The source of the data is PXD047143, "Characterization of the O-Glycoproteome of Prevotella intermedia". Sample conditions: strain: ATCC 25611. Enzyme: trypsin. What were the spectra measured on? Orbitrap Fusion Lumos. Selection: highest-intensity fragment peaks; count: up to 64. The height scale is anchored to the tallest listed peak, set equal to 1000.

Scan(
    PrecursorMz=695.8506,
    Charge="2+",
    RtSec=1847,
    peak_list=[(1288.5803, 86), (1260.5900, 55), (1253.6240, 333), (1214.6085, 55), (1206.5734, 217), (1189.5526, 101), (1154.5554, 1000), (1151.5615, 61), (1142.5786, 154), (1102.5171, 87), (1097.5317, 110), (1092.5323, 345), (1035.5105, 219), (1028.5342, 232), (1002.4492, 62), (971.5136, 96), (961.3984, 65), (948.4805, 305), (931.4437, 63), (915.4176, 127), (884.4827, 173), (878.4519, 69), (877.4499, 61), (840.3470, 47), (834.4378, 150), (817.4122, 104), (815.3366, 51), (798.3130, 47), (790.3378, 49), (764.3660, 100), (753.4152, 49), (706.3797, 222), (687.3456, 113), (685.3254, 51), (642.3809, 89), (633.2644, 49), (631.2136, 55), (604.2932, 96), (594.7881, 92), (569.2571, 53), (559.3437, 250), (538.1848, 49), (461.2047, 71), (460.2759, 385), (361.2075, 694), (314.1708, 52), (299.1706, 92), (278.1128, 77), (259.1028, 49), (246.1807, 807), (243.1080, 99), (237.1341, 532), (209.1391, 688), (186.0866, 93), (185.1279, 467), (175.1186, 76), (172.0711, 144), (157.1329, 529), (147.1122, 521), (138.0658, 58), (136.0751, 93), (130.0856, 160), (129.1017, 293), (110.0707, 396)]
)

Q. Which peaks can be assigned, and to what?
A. y(1) at 147.1122 | y(2) at 246.1807 | y(3) at 361.2075 | y(4) at 460.2759 | y(5) at 559.3437 | y(6) at 706.3797 | y(7) at 834.4378 | y(8) at 948.4805 | y(9) at 1035.5105 | y(10) at 1092.5323 | y(11) at 1206.5734 | b(2) at 185.1279 | b(3) at 299.1706 | b(7) at 685.3254 | y(1)-H2O at 129.1017 | y(1)-NH3 at 130.0856 | y(6)-CH4SO at 642.3809 | y(7)-NH3 at 817.4122 | y(8)-CH4SO at 884.4827 | y(9)-CH4SO at 971.5136 | y(10)-CH4SO at 1028.5342 | y(11)-CH4SO at 1142.5786 | y(11)-NH3 at 1189.5526 | y(11)-H2O++ at 594.7881 | y(12)-NH3 at 1260.5900 | b(8)-NH3 at 815.3366 | a(2) at 157.1329 | precursor-NH3++ at 687.3456 | int. NG at 172.0711 | int. AN at 186.0866 | int. NQ at 243.1080 | int. NGS at 259.1028 | int. VVD at 314.1708 | int. M(+15.99)VVD at 461.2047

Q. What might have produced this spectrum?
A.
- LANGSNQM(+15.99)VVDVK | very high, 99%
Looks chimeric with: HVGGYLQAEFNR (2+, m/z 695.85): y(1) at 175.1186 | b(2) at 237.1341 | y(6) at 764.3660 | y(7) at 877.4499 | y(9) at 1097.5317 | y(10) at 1154.5554 | y(11) at 1253.6240